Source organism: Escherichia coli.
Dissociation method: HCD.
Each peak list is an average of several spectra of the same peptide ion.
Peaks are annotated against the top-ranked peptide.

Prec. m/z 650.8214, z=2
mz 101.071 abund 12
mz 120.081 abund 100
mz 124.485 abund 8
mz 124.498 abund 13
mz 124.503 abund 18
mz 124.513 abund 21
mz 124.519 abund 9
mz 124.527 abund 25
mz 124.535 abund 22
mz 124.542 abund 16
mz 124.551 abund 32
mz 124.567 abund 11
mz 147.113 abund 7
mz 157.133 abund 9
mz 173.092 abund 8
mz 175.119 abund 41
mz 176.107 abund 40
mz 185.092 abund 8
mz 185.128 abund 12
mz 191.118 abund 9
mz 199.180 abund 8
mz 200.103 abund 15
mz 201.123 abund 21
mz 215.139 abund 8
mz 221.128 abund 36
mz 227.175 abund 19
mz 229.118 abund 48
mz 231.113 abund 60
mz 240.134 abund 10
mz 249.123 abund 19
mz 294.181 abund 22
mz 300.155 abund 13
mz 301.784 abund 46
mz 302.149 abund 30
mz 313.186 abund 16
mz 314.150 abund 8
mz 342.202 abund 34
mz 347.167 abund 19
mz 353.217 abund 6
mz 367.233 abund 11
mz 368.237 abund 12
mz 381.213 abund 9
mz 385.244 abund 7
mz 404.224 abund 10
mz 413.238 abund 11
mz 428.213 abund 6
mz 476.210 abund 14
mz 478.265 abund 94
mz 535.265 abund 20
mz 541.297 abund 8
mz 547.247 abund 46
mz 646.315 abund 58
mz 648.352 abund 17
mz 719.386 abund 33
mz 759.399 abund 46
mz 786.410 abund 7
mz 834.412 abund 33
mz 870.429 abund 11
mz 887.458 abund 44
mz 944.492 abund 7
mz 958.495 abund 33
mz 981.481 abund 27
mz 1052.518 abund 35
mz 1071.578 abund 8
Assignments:
175.119 → y1
404.224 → y3
535.265 → y4
648.352 → y5
719.386 → y6
834.412 → y7
981.481 → y8
1052.518 → y9
249.123 → b2
231.113 → b2-H2O
302.149 → b3-H2O
221.128 → a2
300.155 → DAL internal
101.071 → imm Q
120.081 → imm F
Assignment: FTAFDALMTQR, 99%
Formula: C58H89N15O17S | Explained intensity: 33% | Protein: Lipid II flippase MurJ (murJ, P0AF16)